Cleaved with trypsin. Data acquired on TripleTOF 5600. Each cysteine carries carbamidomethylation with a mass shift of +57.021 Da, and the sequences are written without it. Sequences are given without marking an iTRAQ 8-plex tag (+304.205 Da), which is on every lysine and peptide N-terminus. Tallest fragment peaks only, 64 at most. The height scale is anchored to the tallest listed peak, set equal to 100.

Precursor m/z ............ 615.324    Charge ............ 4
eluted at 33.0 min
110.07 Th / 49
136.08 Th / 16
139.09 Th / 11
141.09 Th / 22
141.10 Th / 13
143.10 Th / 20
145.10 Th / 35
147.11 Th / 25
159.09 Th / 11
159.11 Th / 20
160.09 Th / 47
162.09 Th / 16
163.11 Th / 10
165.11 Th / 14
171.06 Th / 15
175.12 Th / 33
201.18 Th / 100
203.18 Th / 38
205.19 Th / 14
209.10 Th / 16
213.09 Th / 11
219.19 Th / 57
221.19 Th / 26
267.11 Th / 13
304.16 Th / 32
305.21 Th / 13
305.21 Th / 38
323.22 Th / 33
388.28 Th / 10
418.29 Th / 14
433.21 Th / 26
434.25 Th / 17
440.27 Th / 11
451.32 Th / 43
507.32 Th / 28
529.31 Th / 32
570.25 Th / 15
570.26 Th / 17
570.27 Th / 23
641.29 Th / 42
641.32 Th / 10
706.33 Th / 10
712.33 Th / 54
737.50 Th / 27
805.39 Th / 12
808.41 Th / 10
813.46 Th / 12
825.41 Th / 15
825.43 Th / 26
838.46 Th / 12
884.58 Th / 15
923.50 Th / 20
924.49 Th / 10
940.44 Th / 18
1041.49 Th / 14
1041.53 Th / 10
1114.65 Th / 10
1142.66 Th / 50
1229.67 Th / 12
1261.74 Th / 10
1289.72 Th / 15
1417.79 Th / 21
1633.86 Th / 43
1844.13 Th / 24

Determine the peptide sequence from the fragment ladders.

With a charge of 4+, the precursor at m/z 615.324 amounts to 2457.267 Da as a neutral molecule.

We read the y series from the C-terminus, starting from water plus a proton (19.018):
y1 175.12: +156.10 = R
y2 304.16: +129.04 = E
y3 433.21: +129.05 = E
y4 570.26: +137.05 = H
y5 641.29: +71.03 = A
y6 712.33: +71.04 = A
y7 825.43: +113.10 = L/I
y8 940.44: +115.01 = D
y9 1041.49: +101.05 = T
Gap between the last y ion and the whole peptide (MH+): 1416.78 = a gap (residues unknown)

b series | from N-terminus | start H+ (1.007):
b1 737.50: +736.49 = K(+304.21) with the terminal +304.21
b2 884.58: +147.08 = F
b4 1142.66: +258.08 = perhaps E + E
b5 1289.72: +147.06 = F
b6 1417.79: +128.07 = Q
b8 1633.86: +216.07 = a mass that would fit D + T, or E + S

What the steps support is KF[258.08]FQTDLAAHEER; they leave the rest open. L stands for leucine or isoleucine, which have the same mass.

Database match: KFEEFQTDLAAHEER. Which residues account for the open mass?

EE accounts for the 258.08 gap (calc. 258.085).
Calculated mass 2457.275 Da; observed 2457.267 Da.

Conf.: 0.99
Explained peaks: immonium H at 110.07 | y1 at 175.12 | y2 at 304.16 | tag ion at 305.21 | y3 at 433.21 | b3++ at 507.32 | y4 at 570.26 | y5 at 641.29 | y6 at 712.33 | b1 at 737.50 | y7-NH3 at 808.41 | y7 at 825.43 | b2 at 884.58 | y8 at 940.44 | y9 at 1041.49 | b4 at 1142.66 | a5 at 1261.74 | b5 at 1289.72 | b6 at 1417.79 | b8 at 1633.86